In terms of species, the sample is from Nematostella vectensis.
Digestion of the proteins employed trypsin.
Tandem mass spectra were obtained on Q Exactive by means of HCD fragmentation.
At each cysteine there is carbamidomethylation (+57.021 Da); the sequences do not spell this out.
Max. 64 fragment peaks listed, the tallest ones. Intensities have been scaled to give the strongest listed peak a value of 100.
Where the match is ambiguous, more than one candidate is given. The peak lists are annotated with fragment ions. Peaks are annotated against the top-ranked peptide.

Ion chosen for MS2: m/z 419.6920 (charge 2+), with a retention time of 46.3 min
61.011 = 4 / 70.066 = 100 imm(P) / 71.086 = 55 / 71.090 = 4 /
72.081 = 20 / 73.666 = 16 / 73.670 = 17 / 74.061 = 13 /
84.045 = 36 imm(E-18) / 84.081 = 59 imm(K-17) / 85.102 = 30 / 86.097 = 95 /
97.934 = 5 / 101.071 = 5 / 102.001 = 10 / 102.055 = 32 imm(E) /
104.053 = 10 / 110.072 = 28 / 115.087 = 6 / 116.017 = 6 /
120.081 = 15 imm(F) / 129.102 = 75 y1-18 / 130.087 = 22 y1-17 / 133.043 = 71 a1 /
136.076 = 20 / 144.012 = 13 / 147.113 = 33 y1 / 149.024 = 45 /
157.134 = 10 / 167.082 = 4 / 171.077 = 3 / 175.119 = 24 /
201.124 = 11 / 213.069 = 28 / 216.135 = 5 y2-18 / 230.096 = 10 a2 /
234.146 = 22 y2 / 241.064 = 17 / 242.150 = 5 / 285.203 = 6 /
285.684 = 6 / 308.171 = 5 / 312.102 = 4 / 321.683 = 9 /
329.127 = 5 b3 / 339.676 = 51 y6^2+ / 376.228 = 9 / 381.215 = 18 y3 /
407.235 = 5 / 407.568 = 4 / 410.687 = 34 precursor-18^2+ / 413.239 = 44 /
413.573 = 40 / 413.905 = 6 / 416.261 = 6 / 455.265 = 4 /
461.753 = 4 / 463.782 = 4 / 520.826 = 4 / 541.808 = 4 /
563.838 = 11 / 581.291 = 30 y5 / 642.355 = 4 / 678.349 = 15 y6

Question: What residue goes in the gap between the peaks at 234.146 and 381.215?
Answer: The peaks are 147.069 apart, matching phenylalanine (F) with residue mass 147.068.

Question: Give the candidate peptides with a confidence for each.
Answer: CPAEFSK
Match confidence: very high

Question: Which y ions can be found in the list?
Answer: y1, y2, y3, y5 and y6.